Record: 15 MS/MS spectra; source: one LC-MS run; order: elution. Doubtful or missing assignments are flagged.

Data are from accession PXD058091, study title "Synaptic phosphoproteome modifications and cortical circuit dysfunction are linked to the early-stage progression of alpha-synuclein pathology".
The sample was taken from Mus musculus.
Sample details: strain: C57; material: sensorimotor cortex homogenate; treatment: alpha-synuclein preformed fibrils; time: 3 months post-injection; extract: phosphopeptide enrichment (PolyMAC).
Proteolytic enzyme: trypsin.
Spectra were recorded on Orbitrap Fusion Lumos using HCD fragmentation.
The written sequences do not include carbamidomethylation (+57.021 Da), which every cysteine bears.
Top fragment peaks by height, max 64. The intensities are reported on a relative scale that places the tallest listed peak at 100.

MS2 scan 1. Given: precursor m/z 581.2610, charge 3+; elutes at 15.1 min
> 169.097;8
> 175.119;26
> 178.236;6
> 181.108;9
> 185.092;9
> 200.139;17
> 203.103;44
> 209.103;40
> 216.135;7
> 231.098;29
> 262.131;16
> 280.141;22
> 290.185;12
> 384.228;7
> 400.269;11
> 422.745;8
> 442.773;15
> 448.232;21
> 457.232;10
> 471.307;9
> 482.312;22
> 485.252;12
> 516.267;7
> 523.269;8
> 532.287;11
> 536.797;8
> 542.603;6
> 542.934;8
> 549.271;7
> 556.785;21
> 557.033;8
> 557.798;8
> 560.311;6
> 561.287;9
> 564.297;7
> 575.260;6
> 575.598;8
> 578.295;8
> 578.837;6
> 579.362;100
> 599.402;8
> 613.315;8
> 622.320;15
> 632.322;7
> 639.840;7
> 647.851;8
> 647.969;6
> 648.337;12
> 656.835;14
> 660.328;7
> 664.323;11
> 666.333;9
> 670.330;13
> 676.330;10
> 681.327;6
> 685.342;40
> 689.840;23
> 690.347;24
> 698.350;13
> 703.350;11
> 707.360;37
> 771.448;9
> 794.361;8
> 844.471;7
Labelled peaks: {"175.119": "y(1)", "400.269": "y(3)", "471.307": "y(4)", "599.402": "y(5)", "771.448": "y(7)", "442.773": "y(8)²⁺", "557.798": "y(10)²⁺", "622.320": "y(11)²⁺", "231.098": "b(2)", "613.315": "y(11)-H2O²⁺", "656.835": "y(12)-H3PO4²⁺", "707.360": "y(13)-H3PO4²⁺", "203.103": "a(2)", "575.260": "prec-H2O³⁺", "575.598": "prec-H2O³⁺ M+1"}
Interpretation: TETS(ph)EDDLGDKAPKR
Reliability: probable, 95%
Competing matches: none

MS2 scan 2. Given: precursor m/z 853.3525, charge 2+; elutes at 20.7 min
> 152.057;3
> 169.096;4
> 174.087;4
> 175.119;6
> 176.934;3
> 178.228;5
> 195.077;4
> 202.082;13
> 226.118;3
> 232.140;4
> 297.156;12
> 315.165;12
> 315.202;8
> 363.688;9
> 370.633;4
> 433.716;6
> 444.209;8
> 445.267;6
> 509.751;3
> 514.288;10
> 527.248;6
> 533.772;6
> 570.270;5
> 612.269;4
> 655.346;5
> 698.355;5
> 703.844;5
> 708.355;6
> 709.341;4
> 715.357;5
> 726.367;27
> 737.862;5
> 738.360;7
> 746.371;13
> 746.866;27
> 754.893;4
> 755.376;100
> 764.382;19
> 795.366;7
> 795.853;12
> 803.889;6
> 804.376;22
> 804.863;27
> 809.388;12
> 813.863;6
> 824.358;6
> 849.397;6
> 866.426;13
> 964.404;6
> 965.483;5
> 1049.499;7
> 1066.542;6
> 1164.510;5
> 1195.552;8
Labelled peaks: {"175.119": "y(1)", "232.140": "y(2)", "445.267": "y(4)", "612.269": "y(5)", "202.082": "b(2)", "315.165": "b(3)", "444.209": "b(4)", "514.288": "y(5)-H3PO4", "726.367": "y(7)-H3PO4", "363.688": "y(7)-H3PO4²⁺", "964.404": "y(9)-H3PO4", "1164.510": "y(11)-H3PO4", "297.156": "b(3)-H2O", "527.248": "b(5)-H2O", "174.087": "a(2)", "804.376": "prec-H3PO4²⁺"}
Interpretation: NSLETVGT(ph)PDS(ph)GRGR
Reliability: probable, 95%
Competing matches: NSLET(ph)VGTPDS(ph)GRGR - unlikely, 5%

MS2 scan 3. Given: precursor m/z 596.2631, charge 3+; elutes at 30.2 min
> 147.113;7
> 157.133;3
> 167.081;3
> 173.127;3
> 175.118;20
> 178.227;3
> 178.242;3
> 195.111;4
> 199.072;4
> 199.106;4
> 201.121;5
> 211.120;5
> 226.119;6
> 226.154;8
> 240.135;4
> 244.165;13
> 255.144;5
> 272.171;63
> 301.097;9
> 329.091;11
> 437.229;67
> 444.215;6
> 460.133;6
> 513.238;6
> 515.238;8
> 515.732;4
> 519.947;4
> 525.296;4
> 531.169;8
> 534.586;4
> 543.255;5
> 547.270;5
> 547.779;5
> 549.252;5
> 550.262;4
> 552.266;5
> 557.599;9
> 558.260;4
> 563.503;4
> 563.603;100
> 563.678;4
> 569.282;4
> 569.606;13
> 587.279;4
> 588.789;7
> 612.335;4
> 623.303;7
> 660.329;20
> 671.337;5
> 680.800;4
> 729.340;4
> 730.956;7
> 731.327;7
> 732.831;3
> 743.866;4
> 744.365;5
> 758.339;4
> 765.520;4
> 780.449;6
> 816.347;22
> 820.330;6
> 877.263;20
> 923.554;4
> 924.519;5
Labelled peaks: {"175.118": "y(1)", "660.329": "y(5)", "437.229": "y(7)²⁺", "588.789": "y(10)²⁺", "444.215": "b(4)", "623.303": "y(11)-H3PO4²⁺", "680.800": "y(12)-H3PO4²⁺", "731.327": "y(13)-H3PO4²⁺", "211.120": "b(2)-NH3", "513.238": "b(5)-H3PO4", "816.347": "b(8)-H3PO4", "515.238": "b(10)-H3PO4²⁺", "563.603": "prec-H3PO4³⁺"}
Interpretation: ARTDS(ph)TSDGRPAWMR
Reliability: probable, 90%
Competing matches: none

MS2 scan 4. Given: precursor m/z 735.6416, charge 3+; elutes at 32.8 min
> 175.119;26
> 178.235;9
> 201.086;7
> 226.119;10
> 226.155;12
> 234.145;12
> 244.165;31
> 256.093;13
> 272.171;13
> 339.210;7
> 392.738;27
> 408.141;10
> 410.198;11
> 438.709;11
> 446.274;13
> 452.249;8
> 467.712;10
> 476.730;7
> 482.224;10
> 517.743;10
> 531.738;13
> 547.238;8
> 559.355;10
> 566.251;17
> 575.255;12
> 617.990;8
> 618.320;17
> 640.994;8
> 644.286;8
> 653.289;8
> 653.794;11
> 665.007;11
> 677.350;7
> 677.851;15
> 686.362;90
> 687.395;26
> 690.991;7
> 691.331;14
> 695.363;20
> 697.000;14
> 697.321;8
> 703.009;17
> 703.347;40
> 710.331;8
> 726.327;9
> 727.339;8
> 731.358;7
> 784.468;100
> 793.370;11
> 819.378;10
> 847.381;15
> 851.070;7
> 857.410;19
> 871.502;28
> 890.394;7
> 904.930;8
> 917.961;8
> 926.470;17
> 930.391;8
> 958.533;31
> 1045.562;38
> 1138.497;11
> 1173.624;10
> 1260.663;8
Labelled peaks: {"234.145": "y(2)", "452.249": "y(4)", "793.370": "y(7)", "1138.497": "y(10)"}
Interpretation: KT(ph)SSMSEVHTDEPEDFASK
Reliability: unlikely, 15%
Competing matches: KTSS(ph)MSEVHTDEPEDFASK - unlikely, 15%; KTSSMS(ph)EVHTDEPEDFASK - unlikely, 15%; KTS(ph)SMSEVHTDEPEDFASK - unlikely, 10%

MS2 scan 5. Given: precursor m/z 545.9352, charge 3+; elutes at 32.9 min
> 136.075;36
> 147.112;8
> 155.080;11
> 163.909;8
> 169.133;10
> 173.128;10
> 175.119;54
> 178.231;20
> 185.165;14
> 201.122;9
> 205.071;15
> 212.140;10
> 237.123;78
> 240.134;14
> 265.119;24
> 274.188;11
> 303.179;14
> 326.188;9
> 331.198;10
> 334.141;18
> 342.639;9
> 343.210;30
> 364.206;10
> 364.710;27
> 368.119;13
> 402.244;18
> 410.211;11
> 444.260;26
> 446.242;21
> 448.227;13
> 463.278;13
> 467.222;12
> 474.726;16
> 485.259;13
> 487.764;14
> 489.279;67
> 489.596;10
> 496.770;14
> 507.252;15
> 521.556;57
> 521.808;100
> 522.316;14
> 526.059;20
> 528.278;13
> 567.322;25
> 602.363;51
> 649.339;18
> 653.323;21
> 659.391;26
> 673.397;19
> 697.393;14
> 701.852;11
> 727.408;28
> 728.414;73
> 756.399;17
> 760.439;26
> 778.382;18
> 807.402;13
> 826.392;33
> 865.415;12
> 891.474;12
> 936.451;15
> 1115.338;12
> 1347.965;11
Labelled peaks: {"175.119": "y(1)", "303.179": "y(2)", "402.244": "y(3)", "489.279": "y(4)", "602.363": "y(5)", "673.397": "y(6)", "760.439": "y(7)", "649.339": "b(7)-H3PO4", "778.382": "b(8)-H3PO4", "865.415": "b(9)-H3PO4", "936.451": "b(10)-H3PO4"}
Interpretation: T(ph)PRPGSAESALSVQR
Reliability: likely, 70%
Competing matches: TPRPGS(ph)AESALSVQR - unlikely, 30%

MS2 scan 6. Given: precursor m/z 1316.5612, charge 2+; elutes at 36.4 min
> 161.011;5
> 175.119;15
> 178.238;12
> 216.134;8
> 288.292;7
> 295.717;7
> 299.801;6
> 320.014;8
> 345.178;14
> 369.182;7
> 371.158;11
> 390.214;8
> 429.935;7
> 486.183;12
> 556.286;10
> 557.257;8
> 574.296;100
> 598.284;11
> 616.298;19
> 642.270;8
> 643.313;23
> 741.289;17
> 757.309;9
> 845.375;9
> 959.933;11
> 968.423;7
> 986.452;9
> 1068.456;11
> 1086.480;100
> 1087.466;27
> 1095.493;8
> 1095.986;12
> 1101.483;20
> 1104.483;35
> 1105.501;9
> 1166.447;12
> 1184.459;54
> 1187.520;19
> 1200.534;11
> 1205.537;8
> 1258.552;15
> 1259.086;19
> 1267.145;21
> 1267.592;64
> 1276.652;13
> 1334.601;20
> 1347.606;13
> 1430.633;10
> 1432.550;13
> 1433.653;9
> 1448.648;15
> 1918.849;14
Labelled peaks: {"175.119": "y(1)", "390.214": "y(3)", "574.296": "y(5)", "741.289": "y(6)", "1184.459": "y(11)", "1432.550": "y(13)", "216.134": "b(2)", "345.178": "b(3)", "616.298": "b(6)", "986.452": "b(10)", "1101.483": "b(11)", "1200.534": "b(12)", "1347.606": "b(13)", "1448.648": "b(14)", "845.375": "b(17)²⁺", "556.286": "y(5)-H2O", "557.257": "y(5)-NH3", "643.313": "y(6)-H3PO4", "1086.480": "y(11)-H3PO4", "1166.447": "y(11)-H2O", "1187.520": "y(12)-H3PO4", "1334.601": "y(13)-H3PO4", "1433.653": "y(14)-H3PO4", "757.309": "y(14)-H2O²⁺", "1918.849": "y(19)-H3PO4", "959.933": "y(19)-H3PO4²⁺", "1095.493": "y(22)-H3PO4²⁺", "598.284": "b(6)-H2O", "968.423": "b(10)-H2O", "1430.633": "b(14)-H2O", "1267.592": "prec-H3PO4²⁺", "371.158": "internal-PGTD", "486.183": "internal-PGTDD", "1095.986": "y(22)-H3PO4²⁺ M+1"}
Interpretation: SKEPSSPGTDDVFTPGSSDS(ph)PSSQR
Reliability: confident, 98%
Competing matches: none

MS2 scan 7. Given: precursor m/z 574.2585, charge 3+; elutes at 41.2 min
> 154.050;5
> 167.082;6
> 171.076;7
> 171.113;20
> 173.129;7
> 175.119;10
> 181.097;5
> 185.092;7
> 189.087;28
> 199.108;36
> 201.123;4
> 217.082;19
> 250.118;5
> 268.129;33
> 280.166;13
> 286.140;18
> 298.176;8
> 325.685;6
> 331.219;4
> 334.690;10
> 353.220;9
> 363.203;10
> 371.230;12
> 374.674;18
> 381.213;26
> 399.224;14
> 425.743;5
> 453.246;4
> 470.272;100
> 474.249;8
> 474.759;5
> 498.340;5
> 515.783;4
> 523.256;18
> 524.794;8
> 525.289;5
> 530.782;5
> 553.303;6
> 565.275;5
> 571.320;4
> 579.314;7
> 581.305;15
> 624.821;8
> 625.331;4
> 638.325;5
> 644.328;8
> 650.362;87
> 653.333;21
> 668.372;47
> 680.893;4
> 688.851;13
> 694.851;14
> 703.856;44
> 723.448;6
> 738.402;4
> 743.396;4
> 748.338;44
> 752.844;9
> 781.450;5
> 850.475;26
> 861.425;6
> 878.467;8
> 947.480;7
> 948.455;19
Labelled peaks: {"175.119": "y(1)", "331.219": "y(2)", "752.844": "y(13)²⁺", "217.082": "b(2)", "861.425": "y(7)-NH3", "947.480": "y(8)-H3PO4", "530.782": "y(9)-H3PO4²⁺", "581.305": "y(10)-H3PO4²⁺", "624.821": "y(11)-H3PO4²⁺", "653.333": "y(12)-H3PO4²⁺", "703.856": "y(13)-H3PO4²⁺", "189.087": "a(2)"}
Interpretation: SETGSTIS(ph)MSSLERR
Reliability: likely, 80%
Competing matches: SETGST(ph)ISMSSLERR - unlikely, 5%; SETGSTISMSS(ph)LERR - unlikely, 5%; SETGSTISMS(ph)SLERR - unlikely, 5%

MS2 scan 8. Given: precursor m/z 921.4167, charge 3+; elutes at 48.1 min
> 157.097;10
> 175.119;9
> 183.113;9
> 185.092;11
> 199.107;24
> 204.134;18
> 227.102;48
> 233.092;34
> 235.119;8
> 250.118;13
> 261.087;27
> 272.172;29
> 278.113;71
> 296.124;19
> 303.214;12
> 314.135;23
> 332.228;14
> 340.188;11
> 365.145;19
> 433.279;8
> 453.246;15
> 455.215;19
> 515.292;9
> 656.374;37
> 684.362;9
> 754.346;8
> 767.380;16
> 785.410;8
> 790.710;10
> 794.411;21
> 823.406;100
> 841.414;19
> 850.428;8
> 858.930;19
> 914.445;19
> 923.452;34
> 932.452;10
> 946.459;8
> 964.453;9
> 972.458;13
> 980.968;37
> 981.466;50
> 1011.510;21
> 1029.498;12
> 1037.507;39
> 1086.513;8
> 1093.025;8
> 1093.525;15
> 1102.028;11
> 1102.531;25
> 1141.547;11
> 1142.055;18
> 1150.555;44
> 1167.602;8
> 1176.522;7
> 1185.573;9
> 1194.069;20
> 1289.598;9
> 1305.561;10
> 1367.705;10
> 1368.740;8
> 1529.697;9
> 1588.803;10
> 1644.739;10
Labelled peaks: {"204.134": "y(2)", "332.228": "y(3)", "433.279": "y(4)", "754.346": "y(7)", "972.458": "y(17)²⁺", "1086.513": "y(19)²⁺", "278.113": "b(2)", "365.145": "b(3)", "656.374": "y(7)-H3PO4", "785.410": "y(8)-H3PO4", "914.445": "y(9)-H3PO4", "1011.510": "y(10)-H3PO4", "1167.602": "y(11)-H3PO4", "1367.705": "y(13)-H3PO4", "684.362": "y(13)-H3PO4²⁺", "794.411": "y(15)-H3PO4²⁺", "858.930": "y(16)-H3PO4²⁺", "923.452": "y(17)-H3PO4²⁺", "980.968": "y(18)-H3PO4²⁺", "1037.507": "y(19)-H3PO4²⁺", "1102.028": "y(20)-H3PO4²⁺", "1150.555": "y(21)-H3PO4²⁺", "1194.069": "y(22)-H3PO4²⁺", "261.087": "b(2)-NH3", "250.118": "a(2)", "157.097": "internal-SP-CO", "185.092": "internal-SP", "199.107": "internal-PE-CO", "227.102": "internal-PE", "296.124": "internal-SPE-H2O", "314.135": "internal-SPE", "340.188": "internal-PEL", "455.215": "internal-PELD", "981.466": "y(18)-H3PO4²⁺ M+1", "1102.531": "y(20)-H3PO4²⁺ M+1"}
Interpretation: YNSPELDEEGYSIRPEEPGS(ph)TKGK
Reliability: probable, 90%
Competing matches: YNSPELDEEGYSIRPEEPGST(ph)KGK - unlikely, 5%

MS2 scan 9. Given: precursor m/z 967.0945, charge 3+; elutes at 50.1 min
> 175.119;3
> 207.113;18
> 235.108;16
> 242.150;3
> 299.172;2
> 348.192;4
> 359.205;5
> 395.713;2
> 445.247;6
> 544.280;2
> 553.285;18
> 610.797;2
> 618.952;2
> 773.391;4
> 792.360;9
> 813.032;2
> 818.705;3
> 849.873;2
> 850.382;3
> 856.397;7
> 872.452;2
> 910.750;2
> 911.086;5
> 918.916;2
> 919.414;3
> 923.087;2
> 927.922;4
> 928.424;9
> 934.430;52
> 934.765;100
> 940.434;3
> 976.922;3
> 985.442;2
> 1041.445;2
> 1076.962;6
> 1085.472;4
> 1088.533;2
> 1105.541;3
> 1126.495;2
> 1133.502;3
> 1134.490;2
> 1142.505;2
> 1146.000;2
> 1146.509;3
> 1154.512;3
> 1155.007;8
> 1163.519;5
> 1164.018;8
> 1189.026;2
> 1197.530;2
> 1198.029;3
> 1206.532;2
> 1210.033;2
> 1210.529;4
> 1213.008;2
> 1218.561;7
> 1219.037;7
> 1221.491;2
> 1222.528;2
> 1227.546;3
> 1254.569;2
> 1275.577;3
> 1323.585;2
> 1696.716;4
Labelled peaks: {"175.119": "y(1)", "359.205": "y(3)", "395.713": "y(7)²⁺", "445.247": "y(8)²⁺", "553.285": "y(10)²⁺", "610.797": "y(11)²⁺", "976.922": "y(16)²⁺", "235.108": "b(2)", "348.192": "b(3)", "773.391": "y(7)-NH3", "872.452": "y(8)-NH3", "1088.533": "y(10)-NH3", "544.280": "y(10)-H2O²⁺", "792.360": "y(14)-H3PO4²⁺", "849.873": "y(15)-H3PO4²⁺", "927.922": "y(16)-H3PO4²⁺", "985.442": "y(17)-H3PO4²⁺", "1085.472": "y(19)-H3PO4²⁺", "1163.519": "y(21)-H3PO4²⁺", "1227.546": "y(22)-H3PO4²⁺", "1696.716": "b(15)-H3PO4", "207.113": "a(2)", "934.430": "prec-H3PO4³⁺", "242.150": "internal-LQ", "299.172": "internal-LQG", "850.382": "y(15)-H3PO4²⁺ M+1", "934.765": "prec-H3PO4³⁺ M+1", "1164.018": "y(21)-H3PO4²⁺ M+1"}
Interpretation: AYLQGVAEDRDYMS(ph)DSEVSSTRPSR
Reliability: confident, 99%
Competing matches: none

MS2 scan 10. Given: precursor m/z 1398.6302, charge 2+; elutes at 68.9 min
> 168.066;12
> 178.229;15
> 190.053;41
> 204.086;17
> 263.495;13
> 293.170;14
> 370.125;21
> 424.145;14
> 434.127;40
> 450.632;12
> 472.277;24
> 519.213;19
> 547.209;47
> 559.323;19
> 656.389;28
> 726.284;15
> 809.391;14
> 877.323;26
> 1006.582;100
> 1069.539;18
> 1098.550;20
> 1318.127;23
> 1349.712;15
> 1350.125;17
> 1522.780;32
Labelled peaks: {"559.323": "y(5)", "1006.582": "y(9)", "190.053": "b(1)", "434.127": "b(3)", "547.209": "b(4)", "877.323": "b(7)", "1522.780": "y(15)-H3PO4", "370.125": "b(3)-CH4SO", "519.213": "a(4)"}
Interpretation: (ac)-M(ox)EDIDQSSLVSSSADS(ph)PPRPPPAFK
Reliability: likely, 75%
Competing matches: none

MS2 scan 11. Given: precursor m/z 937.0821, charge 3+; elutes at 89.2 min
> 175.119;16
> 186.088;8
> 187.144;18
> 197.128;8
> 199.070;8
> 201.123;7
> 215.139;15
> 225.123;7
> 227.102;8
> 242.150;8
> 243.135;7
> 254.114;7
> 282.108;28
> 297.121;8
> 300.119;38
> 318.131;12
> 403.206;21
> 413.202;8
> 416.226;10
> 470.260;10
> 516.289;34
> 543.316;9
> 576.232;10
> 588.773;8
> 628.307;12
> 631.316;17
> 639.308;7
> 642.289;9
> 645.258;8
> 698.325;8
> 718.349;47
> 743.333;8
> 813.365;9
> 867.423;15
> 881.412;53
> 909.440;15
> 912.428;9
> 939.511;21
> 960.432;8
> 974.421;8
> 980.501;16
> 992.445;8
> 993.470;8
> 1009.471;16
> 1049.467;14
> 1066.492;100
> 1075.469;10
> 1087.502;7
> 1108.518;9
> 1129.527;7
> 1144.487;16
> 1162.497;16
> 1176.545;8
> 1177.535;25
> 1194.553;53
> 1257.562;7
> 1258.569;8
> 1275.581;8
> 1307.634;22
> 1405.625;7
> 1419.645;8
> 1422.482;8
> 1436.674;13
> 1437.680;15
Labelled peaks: {"175.119": "y(1)", "403.206": "y(3)", "516.289": "y(4)", "631.316": "y(5)", "718.349": "y(6)", "881.412": "y(7)", "1009.471": "y(8)", "1066.492": "y(9)", "1194.553": "y(10)", "1307.634": "y(11)", "1436.674": "y(12)", "318.131": "b(3)", "992.445": "y(8)-NH3", "1049.467": "y(9)-NH3", "1176.545": "y(10)-H2O", "1177.535": "y(10)-NH3", "588.773": "y(10)-H2O²⁺", "1419.645": "y(12)-NH3", "199.070": "b(2)-H2O", "300.119": "b(3)-H2O", "413.202": "b(4)-H2O", "813.365": "b(8)-H3PO4", "960.432": "b(9)-H3PO4", "1075.469": "b(10)-H3PO4", "1162.497": "b(11)-H3PO4", "1275.581": "b(12)-H3PO4", "186.088": "internal-QG", "187.144": "internal-TL-CO", "197.128": "internal-TL-H2O", "201.123": "internal-SL", "215.139": "internal-TL", "225.123": "internal-LE-H2O", "242.150": "internal-IQ", "243.135": "internal-LE", "576.232": "internal-PTDFD", "1437.680": "y(12) M+1"}
Interpretation: (ac)-SSTLS(ph)PTDFDSLEIQGQYSDINNR
Reliability: likely, 80%
Competing matches: (ac)-SSTLSPT(ph)DFDSLEIQGQYSDINNR - unlikely, 15%

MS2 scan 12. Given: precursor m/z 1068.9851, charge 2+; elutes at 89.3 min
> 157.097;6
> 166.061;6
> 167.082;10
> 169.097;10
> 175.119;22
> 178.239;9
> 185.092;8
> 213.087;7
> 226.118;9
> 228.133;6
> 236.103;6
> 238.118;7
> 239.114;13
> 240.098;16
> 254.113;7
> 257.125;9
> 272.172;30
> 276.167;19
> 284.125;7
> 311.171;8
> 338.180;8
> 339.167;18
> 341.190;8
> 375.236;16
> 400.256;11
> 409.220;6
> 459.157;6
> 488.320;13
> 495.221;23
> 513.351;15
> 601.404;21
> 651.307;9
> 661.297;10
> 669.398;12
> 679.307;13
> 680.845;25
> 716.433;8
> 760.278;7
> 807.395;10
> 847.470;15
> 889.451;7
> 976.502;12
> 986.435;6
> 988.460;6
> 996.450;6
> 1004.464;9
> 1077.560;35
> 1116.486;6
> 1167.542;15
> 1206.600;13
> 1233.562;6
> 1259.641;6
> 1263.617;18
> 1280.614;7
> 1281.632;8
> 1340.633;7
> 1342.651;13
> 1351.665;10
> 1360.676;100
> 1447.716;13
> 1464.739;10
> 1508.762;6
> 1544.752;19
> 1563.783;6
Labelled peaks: {"175.119": "y(1)", "276.167": "y(2)", "375.236": "y(3)", "488.320": "y(4)", "601.404": "y(5)", "716.433": "y(6)", "847.470": "y(7)", "976.502": "y(8)", "1077.560": "y(9)", "1206.600": "y(10)", "1263.617": "y(11)", "1360.676": "y(12)", "680.845": "y(12)²⁺", "1447.716": "y(13)", "1544.752": "y(14)", "1342.651": "y(12)-H2O", "807.395": "y(15)-H3PO4²⁺", "1004.464": "y(18)-H2O²⁺", "495.221": "b(5)-H3PO4", "679.307": "b(7)-H3PO4", "157.097": "internal-PS-CO", "167.082": "internal-PS-H2O", "185.092": "internal-PS", "228.133": "internal-LN", "284.125": "internal-PGE", "339.167": "internal-PSPG"}
Interpretation: (pyro)-QSLNS(ph)PSPGETEMDLLVTR
Reliability: confident, 98%
Competing matches: none

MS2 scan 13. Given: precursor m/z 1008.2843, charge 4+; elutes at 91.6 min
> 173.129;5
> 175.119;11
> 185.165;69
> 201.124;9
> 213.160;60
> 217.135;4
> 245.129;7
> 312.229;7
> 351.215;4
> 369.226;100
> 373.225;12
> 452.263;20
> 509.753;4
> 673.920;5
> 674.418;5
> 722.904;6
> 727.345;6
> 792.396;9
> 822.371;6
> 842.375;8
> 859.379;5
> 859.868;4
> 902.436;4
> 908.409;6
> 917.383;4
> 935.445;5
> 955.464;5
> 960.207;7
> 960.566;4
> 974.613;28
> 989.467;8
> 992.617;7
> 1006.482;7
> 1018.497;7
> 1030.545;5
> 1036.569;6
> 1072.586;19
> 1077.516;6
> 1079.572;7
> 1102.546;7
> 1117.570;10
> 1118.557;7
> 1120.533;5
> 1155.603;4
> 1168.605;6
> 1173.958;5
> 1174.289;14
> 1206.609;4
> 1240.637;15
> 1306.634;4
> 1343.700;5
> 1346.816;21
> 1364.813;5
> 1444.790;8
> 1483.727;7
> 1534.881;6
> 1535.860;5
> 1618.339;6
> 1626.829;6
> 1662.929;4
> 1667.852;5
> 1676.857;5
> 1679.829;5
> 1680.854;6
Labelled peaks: {"175.119": "y(1)", "369.226": "y(3)", "1072.586": "y(9)", "1444.790": "y(12)", "722.904": "y(12)²⁺", "1206.609": "y(32)³⁺", "213.160": "b(2)", "312.229": "b(3)", "351.215": "y(3)-H2O", "452.263": "y(4)-H3PO4", "974.613": "y(9)-H3PO4", "1346.816": "y(12)-H3PO4", "673.920": "y(12)-H3PO4²⁺", "1534.881": "y(14)-H3PO4", "185.165": "a(2)", "173.129": "internal-VT-CO", "201.124": "internal-VT", "217.135": "internal-PF-CO", "245.129": "internal-PF", "373.225": "internal-PFK", "674.418": "y(12)-H3PO4²⁺ M+1"}
Interpretation: IVVTGNNEDISFSRPADLDLIQSTPFKPLALKT(ph)PPR
Reliability: probable, 90%
Competing matches: none

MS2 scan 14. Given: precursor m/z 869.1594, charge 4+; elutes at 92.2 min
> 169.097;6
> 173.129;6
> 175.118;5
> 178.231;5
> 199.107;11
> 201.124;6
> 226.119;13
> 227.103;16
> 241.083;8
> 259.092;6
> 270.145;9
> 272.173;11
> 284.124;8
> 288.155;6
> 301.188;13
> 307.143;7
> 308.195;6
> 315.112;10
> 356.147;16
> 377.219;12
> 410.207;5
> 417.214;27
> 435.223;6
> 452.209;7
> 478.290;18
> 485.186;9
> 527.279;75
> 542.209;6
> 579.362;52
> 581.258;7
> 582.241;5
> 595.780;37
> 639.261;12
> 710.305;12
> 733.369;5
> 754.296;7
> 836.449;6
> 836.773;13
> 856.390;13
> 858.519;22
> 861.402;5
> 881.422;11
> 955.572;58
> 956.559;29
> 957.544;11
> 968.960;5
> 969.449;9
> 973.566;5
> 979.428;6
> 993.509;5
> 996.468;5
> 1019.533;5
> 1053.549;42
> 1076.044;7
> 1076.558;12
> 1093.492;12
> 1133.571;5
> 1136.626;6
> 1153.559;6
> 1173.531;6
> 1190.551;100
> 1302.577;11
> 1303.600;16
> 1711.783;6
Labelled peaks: {"175.118": "y(1)", "272.173": "y(2)", "579.362": "y(5)", "1053.549": "y(9)", "527.279": "y(9)²⁺", "315.112": "b(3)", "979.428": "b(8)", "1302.577": "b(11)", "1711.783": "b(16)", "856.390": "b(16)²⁺", "968.960": "b(19)²⁺", "858.519": "y(8)-H3PO4", "955.572": "y(9)-H3PO4", "478.290": "y(9)-H3PO4²⁺", "226.119": "internal-GPA", "284.124": "internal-GPE", "308.195": "internal-PPL", "356.147": "internal-PEE", "410.207": "internal-PSGPA", "485.186": "internal-PEEE", "581.258": "internal-PAGPEE", "582.241": "internal-PEEEP"}
Interpretation: GPCMLCFIVHSPSGPAPAGPEEEPPLS(ph)PPLPR
Reliability: probable, 90%
Competing matches: none

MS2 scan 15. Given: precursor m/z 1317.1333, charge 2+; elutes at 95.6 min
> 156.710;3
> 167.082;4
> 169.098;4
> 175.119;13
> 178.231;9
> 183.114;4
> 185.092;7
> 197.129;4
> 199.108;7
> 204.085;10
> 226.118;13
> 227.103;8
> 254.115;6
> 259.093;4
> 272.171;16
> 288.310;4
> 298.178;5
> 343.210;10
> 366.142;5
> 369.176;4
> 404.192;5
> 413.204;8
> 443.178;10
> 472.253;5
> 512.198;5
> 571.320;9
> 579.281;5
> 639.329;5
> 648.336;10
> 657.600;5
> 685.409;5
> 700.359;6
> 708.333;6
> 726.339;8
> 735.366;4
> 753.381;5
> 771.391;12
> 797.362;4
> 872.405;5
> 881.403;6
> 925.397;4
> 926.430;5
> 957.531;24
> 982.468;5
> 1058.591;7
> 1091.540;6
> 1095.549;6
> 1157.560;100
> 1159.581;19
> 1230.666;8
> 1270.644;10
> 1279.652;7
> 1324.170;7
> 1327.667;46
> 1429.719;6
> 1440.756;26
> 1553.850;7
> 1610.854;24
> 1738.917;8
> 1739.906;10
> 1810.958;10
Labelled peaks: {"175.119": "y(1)", "272.171": "y(2)", "343.210": "y(3)", "472.253": "y(4)", "571.320": "y(5)", "700.359": "y(6)", "1157.560": "y(11)", "1270.644": "y(12)", "1327.667": "y(13)", "1440.756": "y(14)", "1610.854": "y(16)", "1738.917": "y(17)", "753.381": "y(7)-H2O", "197.129": "b(2)-H2O", "797.362": "b(8)-H3PO4", "167.082": "internal-PS-H2O", "169.098": "internal-AP", "185.092": "internal-PS", "259.093": "internal-EE", "298.178": "internal-LPS", "443.178": "internal-PSEE", "1739.906": "y(17) M+1"}
Interpretation: TLS(ph)PSEEAQGLLGLPSMAAEVEAPR
Reliability: possible, 55%
Competing matches: T(ph)LSPSEEAQGLLGLPSMAAEVEAPR - unlikely, 30%; TLSPS(ph)EEAQGLLGLPSMAAEVEAPR - unlikely, 10%